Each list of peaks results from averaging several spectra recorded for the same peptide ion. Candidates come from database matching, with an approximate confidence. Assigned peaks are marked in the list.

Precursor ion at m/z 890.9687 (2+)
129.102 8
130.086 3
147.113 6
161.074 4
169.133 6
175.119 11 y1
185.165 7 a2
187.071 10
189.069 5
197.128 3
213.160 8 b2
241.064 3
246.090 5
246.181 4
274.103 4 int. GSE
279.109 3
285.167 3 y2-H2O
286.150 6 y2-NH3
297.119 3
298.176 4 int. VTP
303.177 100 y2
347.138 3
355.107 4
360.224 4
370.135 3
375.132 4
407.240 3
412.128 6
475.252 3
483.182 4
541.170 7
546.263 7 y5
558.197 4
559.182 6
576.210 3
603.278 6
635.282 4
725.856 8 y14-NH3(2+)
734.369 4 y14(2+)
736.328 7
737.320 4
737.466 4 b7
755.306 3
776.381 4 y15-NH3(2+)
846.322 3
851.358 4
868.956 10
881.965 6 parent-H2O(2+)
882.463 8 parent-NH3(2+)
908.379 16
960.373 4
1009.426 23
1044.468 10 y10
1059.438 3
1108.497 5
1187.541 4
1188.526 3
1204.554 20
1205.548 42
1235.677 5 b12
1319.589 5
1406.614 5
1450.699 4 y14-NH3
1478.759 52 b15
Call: LVTPGIRPQGSEAGDQR, probability 90%
Chemical formula: C74H125N25O26; Theoretical neutral mass: 1779.9228 Da; Protein: Orotidine 5'-phosphate decarboxylase (pyrF, P08244); Location: 186-202; Organism: Escherichia coli; Stretches of unproven order: L1-V2, P4-R7, P8-E12, A13-D15

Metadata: Organism(s): Escherichia coli. These are HCD spectra.